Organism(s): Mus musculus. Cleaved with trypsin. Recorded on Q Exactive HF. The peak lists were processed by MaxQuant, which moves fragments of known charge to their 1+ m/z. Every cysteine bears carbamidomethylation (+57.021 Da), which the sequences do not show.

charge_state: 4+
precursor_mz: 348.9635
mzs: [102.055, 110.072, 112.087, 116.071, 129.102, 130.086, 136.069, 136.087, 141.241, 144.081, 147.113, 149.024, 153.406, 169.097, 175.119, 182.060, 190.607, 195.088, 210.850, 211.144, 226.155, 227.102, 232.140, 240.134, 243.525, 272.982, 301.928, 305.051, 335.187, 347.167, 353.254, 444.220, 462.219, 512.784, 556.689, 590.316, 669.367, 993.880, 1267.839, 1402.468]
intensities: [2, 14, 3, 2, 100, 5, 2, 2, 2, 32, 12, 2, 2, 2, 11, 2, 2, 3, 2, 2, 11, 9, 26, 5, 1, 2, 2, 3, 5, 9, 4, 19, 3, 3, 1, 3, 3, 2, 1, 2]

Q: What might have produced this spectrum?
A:
1. KKLPEKPKPN[Deamidated]GR: 99%

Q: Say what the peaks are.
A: 175.12 y1; 232.14 y2; 347.17 y3; 444.22 y4; 669.37 y6; 335.19 y6(2+); 129.10 b2(2+); 353.25 b3-17; 211.14 int(LP); 226.16 int(KP); 227.10 int(PE); 102.06 immonium E; 112.09 immonium R-17

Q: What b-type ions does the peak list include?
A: b2.

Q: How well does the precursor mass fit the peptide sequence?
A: The calculated m/z equals 348.9635; accordingly, the error equals 0.0 ppm.